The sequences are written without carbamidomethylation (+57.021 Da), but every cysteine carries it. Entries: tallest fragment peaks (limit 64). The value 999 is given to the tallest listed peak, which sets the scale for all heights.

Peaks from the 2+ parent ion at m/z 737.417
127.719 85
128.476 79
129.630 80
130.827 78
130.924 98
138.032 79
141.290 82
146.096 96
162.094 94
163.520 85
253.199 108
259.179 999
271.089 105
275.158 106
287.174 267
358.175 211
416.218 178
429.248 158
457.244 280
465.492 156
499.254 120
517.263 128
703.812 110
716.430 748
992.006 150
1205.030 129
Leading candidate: [Delta:H(2)C(2)]-FLETLQPPYVLK
How sure: 0.40
Measured neutral mass: 1472.819 Da
Fragment annotation:
127.719 85 ?
128.476 79 ?
129.630 80 ?
130.827 78 ?
130.924 98 ?
138.032 79 ?
141.290 82 ?
146.096 96 a1
162.094 94 ?
163.520 85 ?
253.199 108 ?
259.179 999 a2
271.089 105 ?
275.158 106 ?
287.174 267 b2
358.175 211 int. PPY
416.218 178 b3
429.248 158 ?
457.244 280 int. PPYV
465.492 156 ?
499.254 120 b4-H2O
517.263 128 b4
703.812 110 ?
716.430 748 y6
992.006 150 ?
1205.030 129 ?

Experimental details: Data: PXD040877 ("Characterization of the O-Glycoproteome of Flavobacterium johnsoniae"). This sample is of Flavobacterium johnsoniae UW101 origin. Sample details: strain: UW101; material: soluble fraction; extract: SDS-PAGE gel bands, trypsin digest. Protein cleavage by trypsin. Run on Orbitrap Fusion Lumos.